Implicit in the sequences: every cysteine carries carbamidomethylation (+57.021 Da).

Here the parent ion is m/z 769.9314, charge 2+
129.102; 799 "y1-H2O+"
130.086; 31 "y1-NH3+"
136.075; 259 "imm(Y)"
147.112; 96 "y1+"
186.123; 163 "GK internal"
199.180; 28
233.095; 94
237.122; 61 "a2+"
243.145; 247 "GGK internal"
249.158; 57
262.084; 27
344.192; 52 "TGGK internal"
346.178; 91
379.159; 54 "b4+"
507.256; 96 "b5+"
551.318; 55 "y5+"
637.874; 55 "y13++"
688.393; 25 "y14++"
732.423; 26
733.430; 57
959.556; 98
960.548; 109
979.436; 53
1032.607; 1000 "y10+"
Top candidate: YTGGKPASILSFGIK (confidence 90%)
Elemental formula: C72H115N17O20
Precursor mass error: -1.4 ppm
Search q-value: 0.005
Protein match: O-acetylhomoserine (Thiol)-lyase (PP_2528, Q88JW9)
Protein positions: 331-345
Order taken from the database: P6-L10, S11-I14

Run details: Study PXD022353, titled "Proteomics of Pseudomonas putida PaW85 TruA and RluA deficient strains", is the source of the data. The sample comes from Pseudomonas putida KT2440. Recorded for this sample: strain: PaW85 (KT2440 isogenic); material: whole cells; genotype: rluA deletion; medium: M9 glucose + casamino acids; time: mid-log phase. The protease used was trypsin. Instrument for these spectra: LTQ Orbitrap XL.